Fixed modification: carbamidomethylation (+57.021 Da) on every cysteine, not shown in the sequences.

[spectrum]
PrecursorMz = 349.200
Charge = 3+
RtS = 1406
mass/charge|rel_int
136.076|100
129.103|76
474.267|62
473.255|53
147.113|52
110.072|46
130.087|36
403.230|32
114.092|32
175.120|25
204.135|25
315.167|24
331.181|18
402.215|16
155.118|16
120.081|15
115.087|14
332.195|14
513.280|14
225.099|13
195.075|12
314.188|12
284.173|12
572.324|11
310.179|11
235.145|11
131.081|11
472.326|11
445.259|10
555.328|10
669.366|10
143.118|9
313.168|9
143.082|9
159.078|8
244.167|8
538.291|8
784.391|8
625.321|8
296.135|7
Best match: KAMAAVAAQGK, probability 99%
PTMs: none; Explained intensity: 53%; From protein: Phosphoglycerate mutase (PGLYM, Q3S2I9); Taxon: Bombyx mori; Measured neutral mass: 1044.578 Da
Assigned peaks:
* 147.11 = y1
* 204.14 = y2
* 332.20 = y3
* 403.23 = y4
* 474.27 = y5
* 331.18 = b3
* 402.22 = b4
* 473.26 = b5
* 572.32 = b6
* 129.10 = y1-H2O
* 130.09 = y1-NH3
* 315.17 = y3-NH3
* 313.17 = b3-H2O
* 445.26 = a5
* 115.09 = int(AA-CO)
* 143.08 = int(AA)

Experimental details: organism=Bombyx mori. Sample details: material: whole animal; time: pupa, day 3 post-pupation; stage: pupa. Protein digestion was performed with trypsin. Spectra were recorded on Orbitrap Exploris 480 using HCD fragmentation.